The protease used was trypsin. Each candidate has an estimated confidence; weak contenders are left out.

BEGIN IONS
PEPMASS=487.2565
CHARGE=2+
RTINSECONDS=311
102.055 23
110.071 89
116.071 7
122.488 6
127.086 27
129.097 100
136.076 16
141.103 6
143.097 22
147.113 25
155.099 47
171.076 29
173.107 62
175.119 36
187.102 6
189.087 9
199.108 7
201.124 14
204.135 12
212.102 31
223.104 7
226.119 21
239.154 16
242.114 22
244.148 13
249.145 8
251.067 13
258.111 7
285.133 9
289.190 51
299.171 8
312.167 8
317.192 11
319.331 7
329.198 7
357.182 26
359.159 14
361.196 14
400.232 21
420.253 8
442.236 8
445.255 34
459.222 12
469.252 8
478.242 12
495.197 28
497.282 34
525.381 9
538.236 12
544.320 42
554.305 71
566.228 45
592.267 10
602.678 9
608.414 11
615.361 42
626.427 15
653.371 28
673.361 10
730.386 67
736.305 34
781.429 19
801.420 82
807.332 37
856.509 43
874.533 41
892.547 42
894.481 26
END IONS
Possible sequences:
* ATADAVQAAR [very strong]
PTMs: none
Mass error: -0.4 ppm
Bonds covered: 7 of 9
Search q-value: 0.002
Cleavage: one end was not made by the enzyme
Annotation: 175.12 y1, 226.12 b3-H2O, 258.11 ADA internal, 299.17 AVQ internal, 317.19 y3, 357.18 y7-NH3++, 359.16 b4, 445.26 y4, 544.32 y5, 615.36 y6, 730.39 y7, 801.42 y8